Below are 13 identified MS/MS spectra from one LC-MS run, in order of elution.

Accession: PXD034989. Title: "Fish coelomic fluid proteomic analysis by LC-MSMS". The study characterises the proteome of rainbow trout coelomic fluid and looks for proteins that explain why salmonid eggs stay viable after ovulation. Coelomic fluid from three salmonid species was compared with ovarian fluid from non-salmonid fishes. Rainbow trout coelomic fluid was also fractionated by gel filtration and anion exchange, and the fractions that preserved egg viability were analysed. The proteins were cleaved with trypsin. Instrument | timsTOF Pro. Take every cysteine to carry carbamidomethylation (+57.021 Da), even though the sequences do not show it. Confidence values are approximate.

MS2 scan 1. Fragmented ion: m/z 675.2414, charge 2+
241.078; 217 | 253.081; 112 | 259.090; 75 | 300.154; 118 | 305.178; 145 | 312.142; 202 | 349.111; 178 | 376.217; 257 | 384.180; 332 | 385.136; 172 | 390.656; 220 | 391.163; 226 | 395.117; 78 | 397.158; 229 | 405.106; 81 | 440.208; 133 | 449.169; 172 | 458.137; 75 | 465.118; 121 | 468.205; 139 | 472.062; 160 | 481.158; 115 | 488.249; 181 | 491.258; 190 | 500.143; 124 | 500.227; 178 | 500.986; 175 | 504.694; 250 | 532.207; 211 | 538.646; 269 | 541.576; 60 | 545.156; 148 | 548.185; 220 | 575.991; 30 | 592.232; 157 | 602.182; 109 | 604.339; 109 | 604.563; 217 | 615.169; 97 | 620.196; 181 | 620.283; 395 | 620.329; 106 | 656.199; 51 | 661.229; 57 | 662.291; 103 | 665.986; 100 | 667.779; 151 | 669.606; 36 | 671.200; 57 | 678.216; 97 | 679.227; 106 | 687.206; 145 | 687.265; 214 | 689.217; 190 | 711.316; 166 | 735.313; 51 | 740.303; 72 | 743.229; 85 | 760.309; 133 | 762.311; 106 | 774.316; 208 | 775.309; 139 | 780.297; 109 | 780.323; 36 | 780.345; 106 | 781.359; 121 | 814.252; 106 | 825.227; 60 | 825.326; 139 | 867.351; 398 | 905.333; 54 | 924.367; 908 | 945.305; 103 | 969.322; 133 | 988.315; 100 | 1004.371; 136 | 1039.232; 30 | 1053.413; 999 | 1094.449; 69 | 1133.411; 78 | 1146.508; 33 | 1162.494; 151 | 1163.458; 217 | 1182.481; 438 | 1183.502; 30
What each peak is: y5 at 687.265, y6 +S at 774.316, y8 +DD at 1004.371, y9 +E at 1133.411
Peptide matches:
- SEEDDSYM(+15.99)DSR (high)
Mods: oxidation on M8

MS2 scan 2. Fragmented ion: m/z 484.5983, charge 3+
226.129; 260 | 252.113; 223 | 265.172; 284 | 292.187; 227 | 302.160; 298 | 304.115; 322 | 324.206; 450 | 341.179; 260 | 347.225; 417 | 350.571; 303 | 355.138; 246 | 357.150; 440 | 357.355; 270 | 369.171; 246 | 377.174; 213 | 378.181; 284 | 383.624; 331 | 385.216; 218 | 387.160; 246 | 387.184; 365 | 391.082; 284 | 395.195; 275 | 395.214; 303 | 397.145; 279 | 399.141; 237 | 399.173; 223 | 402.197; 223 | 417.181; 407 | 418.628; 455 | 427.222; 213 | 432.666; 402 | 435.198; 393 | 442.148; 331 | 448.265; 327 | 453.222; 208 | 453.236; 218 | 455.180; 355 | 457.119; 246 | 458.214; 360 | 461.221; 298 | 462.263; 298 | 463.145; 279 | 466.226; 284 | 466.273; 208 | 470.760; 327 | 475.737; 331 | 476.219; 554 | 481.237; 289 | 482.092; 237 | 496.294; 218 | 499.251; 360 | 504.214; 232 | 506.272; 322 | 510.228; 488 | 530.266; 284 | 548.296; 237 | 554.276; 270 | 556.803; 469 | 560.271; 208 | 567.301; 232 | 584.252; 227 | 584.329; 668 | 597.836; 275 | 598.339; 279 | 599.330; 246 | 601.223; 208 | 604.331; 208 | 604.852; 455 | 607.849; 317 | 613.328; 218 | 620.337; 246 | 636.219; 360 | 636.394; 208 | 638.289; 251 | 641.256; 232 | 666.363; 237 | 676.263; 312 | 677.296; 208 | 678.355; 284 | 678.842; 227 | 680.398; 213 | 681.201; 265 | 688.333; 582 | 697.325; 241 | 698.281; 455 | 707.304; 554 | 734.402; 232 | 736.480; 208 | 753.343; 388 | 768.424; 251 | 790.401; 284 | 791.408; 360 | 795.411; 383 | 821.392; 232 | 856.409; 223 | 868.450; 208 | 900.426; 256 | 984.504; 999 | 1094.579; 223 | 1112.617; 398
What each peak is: y3 +SLK at 347.225, y5 +NH at 598.339, y7 +GI at 768.424, y9 +DT at 984.504, y10 +K at 1112.617, y10 2+ at 556.803, y4-H2O at 466.273, y10-H2O at 1094.579, y10-NH3 2+ at 548.296, b4-NH3 2+ at 226.129
Peptide matches:
- ELPKDTGINHSLK (high)
Mods: none

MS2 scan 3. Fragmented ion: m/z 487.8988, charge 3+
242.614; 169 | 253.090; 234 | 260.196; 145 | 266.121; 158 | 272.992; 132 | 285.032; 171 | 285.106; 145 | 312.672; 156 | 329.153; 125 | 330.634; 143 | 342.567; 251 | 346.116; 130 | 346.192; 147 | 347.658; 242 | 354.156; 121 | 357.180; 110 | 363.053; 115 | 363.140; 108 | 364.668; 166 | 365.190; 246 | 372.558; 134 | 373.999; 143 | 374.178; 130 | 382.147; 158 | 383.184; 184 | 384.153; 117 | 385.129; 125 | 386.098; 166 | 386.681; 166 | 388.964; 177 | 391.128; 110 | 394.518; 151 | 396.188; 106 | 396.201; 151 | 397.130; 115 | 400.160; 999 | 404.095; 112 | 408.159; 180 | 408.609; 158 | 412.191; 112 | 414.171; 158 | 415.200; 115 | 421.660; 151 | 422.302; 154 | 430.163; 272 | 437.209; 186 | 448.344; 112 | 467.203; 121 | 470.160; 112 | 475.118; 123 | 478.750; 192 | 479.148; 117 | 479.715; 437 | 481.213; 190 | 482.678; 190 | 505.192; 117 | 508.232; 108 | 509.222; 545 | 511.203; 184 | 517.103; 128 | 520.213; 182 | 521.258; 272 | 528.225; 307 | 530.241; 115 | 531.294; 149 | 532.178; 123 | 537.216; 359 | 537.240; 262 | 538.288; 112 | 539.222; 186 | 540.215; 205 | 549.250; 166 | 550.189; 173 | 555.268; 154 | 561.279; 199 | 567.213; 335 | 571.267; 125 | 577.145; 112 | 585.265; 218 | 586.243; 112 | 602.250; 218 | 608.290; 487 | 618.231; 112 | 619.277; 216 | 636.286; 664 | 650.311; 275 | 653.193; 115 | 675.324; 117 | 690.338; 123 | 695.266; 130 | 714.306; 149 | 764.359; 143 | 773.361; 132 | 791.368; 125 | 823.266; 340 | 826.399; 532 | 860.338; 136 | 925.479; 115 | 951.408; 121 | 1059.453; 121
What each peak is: y2 +LK at 260.196, y5 +DGE at 561.279, y7 +HQ at 826.399, y8 +V at 925.479, b2 +DH at 253.090, b3 +F at 400.160, b4 +H at 537.216, b5 +V at 636.286, b6 +H at 773.361, b9 2+ +QDG at 537.240, b3-H2O at 382.147, b9-H2O 2+ at 528.225, a4 at 509.222, a5 at 608.290, internal-VHQ at 365.190, internal-HFHV at 521.258
Peptide matches:
- DHFHVHQDGELK (very high)
Mods: none

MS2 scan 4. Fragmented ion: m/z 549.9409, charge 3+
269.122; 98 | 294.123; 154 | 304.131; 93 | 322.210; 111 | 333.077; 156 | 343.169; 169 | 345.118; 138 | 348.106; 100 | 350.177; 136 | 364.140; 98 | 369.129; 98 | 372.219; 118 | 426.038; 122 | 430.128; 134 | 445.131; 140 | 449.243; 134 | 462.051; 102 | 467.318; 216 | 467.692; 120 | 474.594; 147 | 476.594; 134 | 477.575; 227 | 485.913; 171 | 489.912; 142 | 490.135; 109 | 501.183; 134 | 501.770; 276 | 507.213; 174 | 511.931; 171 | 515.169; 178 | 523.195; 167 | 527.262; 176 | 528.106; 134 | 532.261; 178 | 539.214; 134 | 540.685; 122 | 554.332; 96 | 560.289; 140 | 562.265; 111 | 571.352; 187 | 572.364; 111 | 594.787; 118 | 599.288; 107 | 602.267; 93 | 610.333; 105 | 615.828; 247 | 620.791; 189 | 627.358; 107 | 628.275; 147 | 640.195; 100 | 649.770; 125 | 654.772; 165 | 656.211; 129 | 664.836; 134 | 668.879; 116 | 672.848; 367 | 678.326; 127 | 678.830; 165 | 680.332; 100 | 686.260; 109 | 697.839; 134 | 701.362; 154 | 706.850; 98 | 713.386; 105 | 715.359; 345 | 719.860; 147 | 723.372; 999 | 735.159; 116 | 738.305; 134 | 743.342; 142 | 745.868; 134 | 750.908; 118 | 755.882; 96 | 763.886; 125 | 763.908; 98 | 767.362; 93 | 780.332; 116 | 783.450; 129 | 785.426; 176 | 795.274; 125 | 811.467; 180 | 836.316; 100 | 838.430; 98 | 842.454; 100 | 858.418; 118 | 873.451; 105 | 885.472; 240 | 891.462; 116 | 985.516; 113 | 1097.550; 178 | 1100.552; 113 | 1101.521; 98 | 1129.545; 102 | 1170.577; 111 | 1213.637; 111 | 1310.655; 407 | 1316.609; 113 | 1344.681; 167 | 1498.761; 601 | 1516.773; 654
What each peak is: y8 2+ at 501.770, y10 2+ +LD at 615.828, y11 +N at 1344.681, y11 2+ at 672.848, y12 2+ +T at 723.372, y13 +A at 1516.773, b3 +MAT at 304.131, y8-NH3 at 985.516, y13-H2O at 1498.761, b6-H2O at 628.275
Peptide matches:
- MATNLDIREPSCLK (high)
Mods: only the fixed ones

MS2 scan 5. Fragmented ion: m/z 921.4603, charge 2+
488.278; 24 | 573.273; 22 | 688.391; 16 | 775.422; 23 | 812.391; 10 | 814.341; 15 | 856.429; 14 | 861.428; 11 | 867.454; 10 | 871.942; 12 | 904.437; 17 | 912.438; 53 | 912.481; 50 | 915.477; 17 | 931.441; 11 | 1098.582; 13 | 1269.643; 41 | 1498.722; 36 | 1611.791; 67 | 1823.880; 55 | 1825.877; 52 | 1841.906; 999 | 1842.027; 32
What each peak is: y4 at 488.278, y6 +SI at 688.391, y7 +S at 775.422, y8 +H at 912.481, y10 +SV at 1098.582, y12 +GN at 1269.643, y14 +ND at 1498.722, y15 +L at 1611.791, b8-NH3 at 814.341, precursor-H2O 2+ at 912.438, precursor at 1841.906
Peptide matches:
- MVLNDGNSVHSSIEALR (very high)
Mods: none

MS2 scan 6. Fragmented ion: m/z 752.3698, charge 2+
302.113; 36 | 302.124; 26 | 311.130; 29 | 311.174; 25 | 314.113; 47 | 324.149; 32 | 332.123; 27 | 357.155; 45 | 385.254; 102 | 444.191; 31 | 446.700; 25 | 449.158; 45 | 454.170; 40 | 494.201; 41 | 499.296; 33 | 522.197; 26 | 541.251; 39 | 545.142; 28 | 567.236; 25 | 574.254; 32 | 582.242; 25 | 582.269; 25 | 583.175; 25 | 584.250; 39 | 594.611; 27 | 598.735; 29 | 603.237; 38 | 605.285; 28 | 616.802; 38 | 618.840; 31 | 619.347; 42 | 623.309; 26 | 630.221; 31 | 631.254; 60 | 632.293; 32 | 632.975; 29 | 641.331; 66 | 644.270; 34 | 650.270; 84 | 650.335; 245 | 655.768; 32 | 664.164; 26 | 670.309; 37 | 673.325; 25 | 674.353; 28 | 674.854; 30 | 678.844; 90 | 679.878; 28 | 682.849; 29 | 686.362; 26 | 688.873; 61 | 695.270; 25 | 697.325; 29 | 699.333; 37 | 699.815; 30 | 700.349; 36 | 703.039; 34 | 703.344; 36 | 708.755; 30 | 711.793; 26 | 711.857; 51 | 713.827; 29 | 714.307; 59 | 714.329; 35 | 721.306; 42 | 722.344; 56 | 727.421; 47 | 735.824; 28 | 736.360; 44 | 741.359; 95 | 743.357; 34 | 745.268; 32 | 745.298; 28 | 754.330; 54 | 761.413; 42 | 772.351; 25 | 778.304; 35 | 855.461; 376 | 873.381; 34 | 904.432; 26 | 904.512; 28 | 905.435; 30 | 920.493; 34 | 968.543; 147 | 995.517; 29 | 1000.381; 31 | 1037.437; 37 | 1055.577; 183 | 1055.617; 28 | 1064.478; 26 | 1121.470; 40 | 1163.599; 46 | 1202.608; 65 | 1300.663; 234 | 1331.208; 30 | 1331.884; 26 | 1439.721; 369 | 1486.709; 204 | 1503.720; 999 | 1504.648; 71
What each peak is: y3 +PLR at 385.254, y4 +N at 499.296, y7 +ELN at 855.461, y8 +I at 968.543, y9 +S at 1055.577, y10 +M(+15.99) at 1202.608, y11 2+ +P at 650.335, y12 2+ +G at 678.844, b3 +M(+15.99)GP at 302.113, b7 at 778.304, y11-H2O 2+ at 641.331, b6-H2O at 631.254, b7-CH4SO at 714.307, b8-H2O at 873.381, precursor-H2O 2+ at 743.357, precursor at 1503.720, internal-PM(+15.99)S-H2O at 314.113, internal-PM(+15.99)S at 332.123
Peptide matches:
- M(+15.99)GPM(+15.99)SIELNNPLR (very high)
Mods: oxidation on M1 and oxidation on M4

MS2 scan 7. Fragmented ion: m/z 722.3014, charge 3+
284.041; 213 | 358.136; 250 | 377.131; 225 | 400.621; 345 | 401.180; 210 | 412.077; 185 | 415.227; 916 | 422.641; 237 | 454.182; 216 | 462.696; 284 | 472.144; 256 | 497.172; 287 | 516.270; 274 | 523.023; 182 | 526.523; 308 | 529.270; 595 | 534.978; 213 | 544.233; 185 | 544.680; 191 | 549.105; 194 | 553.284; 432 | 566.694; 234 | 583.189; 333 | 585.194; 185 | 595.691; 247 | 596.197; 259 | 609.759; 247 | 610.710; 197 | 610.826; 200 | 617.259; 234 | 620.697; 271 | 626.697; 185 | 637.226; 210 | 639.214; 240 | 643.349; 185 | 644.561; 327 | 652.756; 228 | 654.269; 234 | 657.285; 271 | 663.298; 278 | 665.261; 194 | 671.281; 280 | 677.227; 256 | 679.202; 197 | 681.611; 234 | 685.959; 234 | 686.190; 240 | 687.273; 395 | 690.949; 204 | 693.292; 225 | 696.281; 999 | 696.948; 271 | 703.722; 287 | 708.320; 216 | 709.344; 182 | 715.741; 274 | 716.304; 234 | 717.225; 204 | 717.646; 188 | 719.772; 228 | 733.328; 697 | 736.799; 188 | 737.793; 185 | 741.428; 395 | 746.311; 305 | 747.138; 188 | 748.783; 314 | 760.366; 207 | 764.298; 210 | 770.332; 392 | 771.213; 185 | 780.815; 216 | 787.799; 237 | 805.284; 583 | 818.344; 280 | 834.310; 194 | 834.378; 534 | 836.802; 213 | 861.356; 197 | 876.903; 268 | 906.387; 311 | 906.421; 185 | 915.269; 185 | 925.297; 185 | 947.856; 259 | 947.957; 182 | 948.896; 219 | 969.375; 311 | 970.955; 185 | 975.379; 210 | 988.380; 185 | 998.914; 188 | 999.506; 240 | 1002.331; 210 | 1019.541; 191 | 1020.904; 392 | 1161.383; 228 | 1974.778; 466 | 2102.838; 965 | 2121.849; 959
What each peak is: y5 at 415.227, y6 +T at 516.270, y8 +GC at 733.328, y9 +T at 834.378, y17 2+ at 969.375, b4 at 529.270, b12-NH3 2+ at 736.799, precursor-H2O 3+ at 716.304
Peptide matches:
- KVWDM(+15.99)M(+15.99)ETYDTGCTPGGGK (high)
Mods: oxidation on M5 and oxidation on M6

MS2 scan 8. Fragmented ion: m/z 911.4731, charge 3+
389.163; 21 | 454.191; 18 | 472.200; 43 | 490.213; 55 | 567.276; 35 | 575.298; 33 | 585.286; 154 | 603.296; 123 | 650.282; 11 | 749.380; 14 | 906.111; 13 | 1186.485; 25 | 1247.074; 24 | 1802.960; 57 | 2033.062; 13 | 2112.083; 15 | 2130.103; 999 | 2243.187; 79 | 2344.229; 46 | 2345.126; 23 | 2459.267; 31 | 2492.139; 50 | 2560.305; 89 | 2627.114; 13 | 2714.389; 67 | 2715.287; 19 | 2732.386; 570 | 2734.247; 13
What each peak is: y15 at 1802.960, y17 +TE at 2033.062, y18 +P at 2130.103, y19 +I at 2243.187, y21 +DT at 2459.267, y22 +T at 2560.305, b4 at 389.163, b5 +T at 490.213, b6 +I at 603.296, y18-H2O at 2112.083, b5-H2O at 472.200, b6-H2O at 585.286, a6 at 575.298, precursor at 2732.386
Peptide matches:
- TATDTIPTEPARPQLVEILCHVDR (high)
Mods: only the fixed ones

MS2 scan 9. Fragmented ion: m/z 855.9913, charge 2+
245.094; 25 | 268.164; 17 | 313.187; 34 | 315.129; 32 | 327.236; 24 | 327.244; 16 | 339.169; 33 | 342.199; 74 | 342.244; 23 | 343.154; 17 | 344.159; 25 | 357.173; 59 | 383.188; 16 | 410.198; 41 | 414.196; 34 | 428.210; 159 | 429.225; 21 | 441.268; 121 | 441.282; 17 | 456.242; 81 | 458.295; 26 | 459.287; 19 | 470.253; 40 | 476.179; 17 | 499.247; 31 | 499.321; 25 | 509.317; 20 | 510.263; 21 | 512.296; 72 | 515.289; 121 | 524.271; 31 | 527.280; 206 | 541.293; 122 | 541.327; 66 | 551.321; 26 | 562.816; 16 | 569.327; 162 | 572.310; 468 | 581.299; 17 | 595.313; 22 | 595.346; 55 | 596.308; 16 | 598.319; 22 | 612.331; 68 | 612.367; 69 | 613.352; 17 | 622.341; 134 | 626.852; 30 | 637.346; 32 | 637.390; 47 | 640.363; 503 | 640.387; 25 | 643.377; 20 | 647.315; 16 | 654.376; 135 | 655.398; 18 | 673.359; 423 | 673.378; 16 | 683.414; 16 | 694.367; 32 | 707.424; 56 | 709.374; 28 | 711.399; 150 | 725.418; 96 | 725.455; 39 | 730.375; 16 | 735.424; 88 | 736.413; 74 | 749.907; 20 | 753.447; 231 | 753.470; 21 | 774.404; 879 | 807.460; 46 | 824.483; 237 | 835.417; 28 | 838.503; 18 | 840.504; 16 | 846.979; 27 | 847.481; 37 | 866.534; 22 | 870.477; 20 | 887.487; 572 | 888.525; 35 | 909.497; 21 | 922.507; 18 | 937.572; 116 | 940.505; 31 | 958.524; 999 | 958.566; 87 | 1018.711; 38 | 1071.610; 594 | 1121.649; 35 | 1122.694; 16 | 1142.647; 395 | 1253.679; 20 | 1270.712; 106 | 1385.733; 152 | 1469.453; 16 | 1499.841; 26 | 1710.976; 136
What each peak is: y5 at 515.289, y6 +G at 572.310, y7 +T at 673.359, y8 +T at 774.404, y9 +L at 887.487, y10 +A at 958.524, y11 +I at 1071.610, y12 +A at 1142.647, y13 +Q at 1270.712, y14 +D at 1385.733, y15 2+ +I at 749.907, b4 at 441.268, b5 +Q at 569.327, b6 +A at 640.363, b7 +I at 753.447, b8 +A at 824.483, b9 +L at 937.572, y10-H2O at 940.505, y12-H2O 2+ at 562.816, y13-NH3 at 1253.679, y13-H2O 2+ at 626.852, b5-H2O at 551.321, b7-NH3 at 736.413, b8-NH3 at 807.460, b11-H2O at 1121.649, a5 at 541.327, a6 at 612.367, a7 at 725.455, precursor-H2O 2+ at 846.979, precursor-NH3 2+ at 847.481, precursor at 1710.976, internal-QAI at 313.187, internal-DQA at 315.129, internal-LID at 342.199, internal-IDQ at 357.173, internal-IDQA at 428.210
Peptide matches:
- VLIDQAIALTTGPSVGR (very high)
Mods: none

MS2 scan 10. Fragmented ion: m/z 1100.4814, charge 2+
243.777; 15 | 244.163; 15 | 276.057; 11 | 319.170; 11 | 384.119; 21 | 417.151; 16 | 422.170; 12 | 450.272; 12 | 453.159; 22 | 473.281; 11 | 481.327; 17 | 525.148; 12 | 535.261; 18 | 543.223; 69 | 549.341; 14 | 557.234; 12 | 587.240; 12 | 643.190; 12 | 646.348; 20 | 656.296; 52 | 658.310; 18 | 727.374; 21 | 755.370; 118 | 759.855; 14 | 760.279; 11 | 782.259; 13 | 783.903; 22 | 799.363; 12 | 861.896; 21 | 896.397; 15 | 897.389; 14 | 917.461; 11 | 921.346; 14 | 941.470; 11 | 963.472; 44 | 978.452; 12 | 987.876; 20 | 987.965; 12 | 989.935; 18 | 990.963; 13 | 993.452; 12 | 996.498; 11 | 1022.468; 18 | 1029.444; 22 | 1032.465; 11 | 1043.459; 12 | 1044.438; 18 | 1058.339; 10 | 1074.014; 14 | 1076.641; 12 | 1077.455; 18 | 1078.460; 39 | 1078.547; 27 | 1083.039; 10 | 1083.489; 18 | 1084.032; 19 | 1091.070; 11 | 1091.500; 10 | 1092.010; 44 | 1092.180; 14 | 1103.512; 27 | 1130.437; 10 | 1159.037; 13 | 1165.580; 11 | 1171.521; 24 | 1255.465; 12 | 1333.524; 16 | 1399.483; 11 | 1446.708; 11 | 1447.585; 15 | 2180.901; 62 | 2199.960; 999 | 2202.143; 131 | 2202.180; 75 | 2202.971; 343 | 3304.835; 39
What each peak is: y7 at 896.397, y8 +F at 1043.459, y10 +GA at 1171.521, b5 at 543.223, b6 +L at 656.296, b7 +V at 755.370, b9 +NC at 1029.444, a7 at 727.374, precursor-H2O 2+ at 1091.500, precursor at 2199.960
Peptide matches:
- DCPVALVNCGAFQWSCTSK (high)
Mods: only the fixed ones

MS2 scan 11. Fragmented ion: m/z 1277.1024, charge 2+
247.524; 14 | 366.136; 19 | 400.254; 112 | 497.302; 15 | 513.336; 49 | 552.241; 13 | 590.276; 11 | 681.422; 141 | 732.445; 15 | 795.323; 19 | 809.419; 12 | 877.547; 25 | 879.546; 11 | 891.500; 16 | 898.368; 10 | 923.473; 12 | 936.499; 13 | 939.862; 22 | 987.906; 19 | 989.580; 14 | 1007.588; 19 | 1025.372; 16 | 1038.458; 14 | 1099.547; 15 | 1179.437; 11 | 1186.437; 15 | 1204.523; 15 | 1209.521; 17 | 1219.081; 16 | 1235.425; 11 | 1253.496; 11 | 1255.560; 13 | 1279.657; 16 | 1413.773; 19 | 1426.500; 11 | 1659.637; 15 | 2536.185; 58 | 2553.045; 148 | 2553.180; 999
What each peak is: y4 at 400.254, y5 +I at 513.336, y7 +PA at 681.422, y9 +PV at 877.547, b4 at 552.241, b6 +EN at 795.323, b13-NH3 at 1659.637, precursor at 2553.180
Peptide matches:
- QFFEENNMTYNEEPVPAIPGVK (high)
Mods: none

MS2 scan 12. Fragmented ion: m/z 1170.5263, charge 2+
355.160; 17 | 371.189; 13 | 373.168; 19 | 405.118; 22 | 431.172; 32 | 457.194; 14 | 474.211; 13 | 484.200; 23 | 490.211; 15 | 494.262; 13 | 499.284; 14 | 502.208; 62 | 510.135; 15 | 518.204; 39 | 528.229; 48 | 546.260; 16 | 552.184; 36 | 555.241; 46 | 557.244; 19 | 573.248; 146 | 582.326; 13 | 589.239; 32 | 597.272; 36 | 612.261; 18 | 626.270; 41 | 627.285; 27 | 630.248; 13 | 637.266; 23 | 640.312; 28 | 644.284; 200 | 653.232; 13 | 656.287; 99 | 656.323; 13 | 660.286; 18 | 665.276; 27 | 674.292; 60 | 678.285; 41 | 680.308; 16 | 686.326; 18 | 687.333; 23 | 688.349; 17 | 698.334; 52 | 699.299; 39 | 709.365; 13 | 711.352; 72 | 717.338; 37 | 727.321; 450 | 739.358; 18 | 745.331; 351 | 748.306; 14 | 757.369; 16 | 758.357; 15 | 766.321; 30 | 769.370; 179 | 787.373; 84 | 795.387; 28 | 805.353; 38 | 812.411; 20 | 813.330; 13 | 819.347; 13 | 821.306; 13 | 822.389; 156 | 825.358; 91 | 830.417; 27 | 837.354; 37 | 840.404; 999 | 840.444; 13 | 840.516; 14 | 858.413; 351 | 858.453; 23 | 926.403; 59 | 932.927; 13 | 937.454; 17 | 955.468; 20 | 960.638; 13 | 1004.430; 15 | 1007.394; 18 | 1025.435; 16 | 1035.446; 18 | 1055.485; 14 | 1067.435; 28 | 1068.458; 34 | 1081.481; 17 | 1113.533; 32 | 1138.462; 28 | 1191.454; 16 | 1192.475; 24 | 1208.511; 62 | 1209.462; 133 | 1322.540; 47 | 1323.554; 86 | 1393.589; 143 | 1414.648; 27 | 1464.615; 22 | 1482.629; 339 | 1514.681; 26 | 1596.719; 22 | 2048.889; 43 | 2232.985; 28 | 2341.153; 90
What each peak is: y7 at 678.285, y8 +F at 825.358, y9 +T at 926.403, y14 at 1482.629, b4 at 373.168, b5 +E at 502.208, b6 +A at 573.248, b7 +A at 644.284, b8 +T at 745.331, b9 +L at 858.413, b10 +P at 955.468, b12 +SA at 1113.533, b14 +DW at 1414.648, y4-H2O at 371.189, y7-H2O at 660.286, y14-H2O at 1464.615, b4-H2O at 355.160, b5-H2O at 484.200, b6-H2O at 555.241, b7-H2O at 626.270, b8-H2O at 727.321, b9-H2O at 840.404, b10-H2O at 937.454, b22-H2O at 2232.985, a8 at 717.338, a9 at 830.417, internal-ATEE at 431.172
Peptide matches:
- AATEEAATLPSADWTFSDSDLAA (very high)
Mods: none

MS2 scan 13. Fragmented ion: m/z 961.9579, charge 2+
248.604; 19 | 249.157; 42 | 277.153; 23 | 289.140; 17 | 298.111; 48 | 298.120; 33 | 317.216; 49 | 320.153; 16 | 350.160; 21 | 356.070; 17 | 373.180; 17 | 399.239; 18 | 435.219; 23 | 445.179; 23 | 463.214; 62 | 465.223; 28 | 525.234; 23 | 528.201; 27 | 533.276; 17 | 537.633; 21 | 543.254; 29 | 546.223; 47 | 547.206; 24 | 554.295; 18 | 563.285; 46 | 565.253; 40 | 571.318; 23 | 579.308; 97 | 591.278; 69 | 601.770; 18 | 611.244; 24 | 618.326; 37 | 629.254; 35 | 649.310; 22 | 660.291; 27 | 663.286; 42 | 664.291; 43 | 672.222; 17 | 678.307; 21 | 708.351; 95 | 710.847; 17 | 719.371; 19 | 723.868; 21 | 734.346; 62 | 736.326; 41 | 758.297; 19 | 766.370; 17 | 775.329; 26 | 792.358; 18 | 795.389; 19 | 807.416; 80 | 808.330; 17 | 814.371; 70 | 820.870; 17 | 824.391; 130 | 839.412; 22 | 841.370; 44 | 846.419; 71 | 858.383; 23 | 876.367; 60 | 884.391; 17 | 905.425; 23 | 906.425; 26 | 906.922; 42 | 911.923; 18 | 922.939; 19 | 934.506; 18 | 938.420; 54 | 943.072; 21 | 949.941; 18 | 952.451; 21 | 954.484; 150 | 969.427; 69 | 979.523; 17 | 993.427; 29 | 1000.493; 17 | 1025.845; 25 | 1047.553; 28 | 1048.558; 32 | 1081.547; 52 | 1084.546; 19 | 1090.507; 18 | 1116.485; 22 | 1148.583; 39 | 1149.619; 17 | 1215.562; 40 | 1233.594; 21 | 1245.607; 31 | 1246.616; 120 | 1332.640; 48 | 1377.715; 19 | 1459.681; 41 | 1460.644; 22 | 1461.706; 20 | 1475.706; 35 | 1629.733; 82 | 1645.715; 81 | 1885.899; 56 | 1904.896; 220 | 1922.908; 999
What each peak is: y3 +LGK at 317.216, y5 +DF at 579.308, y6 +E at 708.351, y7 +V at 807.416, y8 +F at 954.484, y10 +YQ at 1245.607, y11 +S at 1332.640, y15 2+ at 905.425, b2 +LY at 277.153, b4 +GE at 463.214, b5 +Q at 591.278, b6 +S at 678.307, b7 +Y at 841.370, b8 +Q at 969.427, b9 +F at 1116.485, b10 +V at 1215.562, y14-NH3 at 1629.733, b6-H2O at 660.291, a2 at 249.157, a4 at 435.219, precursor at 1922.908
Peptide matches:
- LYGEQSYQFVEDFLGK (very high)
Mods: none